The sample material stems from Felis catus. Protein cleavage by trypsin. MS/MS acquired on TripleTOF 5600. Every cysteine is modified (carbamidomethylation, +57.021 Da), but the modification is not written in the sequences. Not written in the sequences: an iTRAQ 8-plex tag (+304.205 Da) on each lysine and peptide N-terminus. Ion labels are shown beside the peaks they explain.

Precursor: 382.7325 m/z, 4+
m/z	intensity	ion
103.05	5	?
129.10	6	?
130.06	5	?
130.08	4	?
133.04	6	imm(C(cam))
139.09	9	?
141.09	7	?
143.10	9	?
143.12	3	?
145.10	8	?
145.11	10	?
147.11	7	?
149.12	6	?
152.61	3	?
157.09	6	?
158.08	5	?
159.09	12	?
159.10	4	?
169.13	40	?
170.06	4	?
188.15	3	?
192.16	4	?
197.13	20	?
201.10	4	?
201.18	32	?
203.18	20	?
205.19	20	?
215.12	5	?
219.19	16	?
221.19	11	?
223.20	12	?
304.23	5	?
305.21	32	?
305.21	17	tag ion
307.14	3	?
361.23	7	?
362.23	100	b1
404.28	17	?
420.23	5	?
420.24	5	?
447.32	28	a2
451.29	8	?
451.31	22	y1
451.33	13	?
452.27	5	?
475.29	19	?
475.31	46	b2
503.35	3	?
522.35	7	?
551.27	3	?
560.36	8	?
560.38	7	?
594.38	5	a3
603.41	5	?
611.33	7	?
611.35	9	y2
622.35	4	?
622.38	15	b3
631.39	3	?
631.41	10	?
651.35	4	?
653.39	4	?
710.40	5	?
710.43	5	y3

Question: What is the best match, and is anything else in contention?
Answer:
  GIFPVVCK (prob. 0.99)

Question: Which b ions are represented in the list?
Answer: b1, b2 and b3.

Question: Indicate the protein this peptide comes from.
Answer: Pyruvate kinase PKM (PKM, P11979), residues 468 to 475.

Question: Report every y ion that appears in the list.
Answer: y1, y2 and y3.

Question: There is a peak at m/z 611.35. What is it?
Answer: Peak at m/z 611.35, assigned y2: the last 2 residues (CK), charge 1+.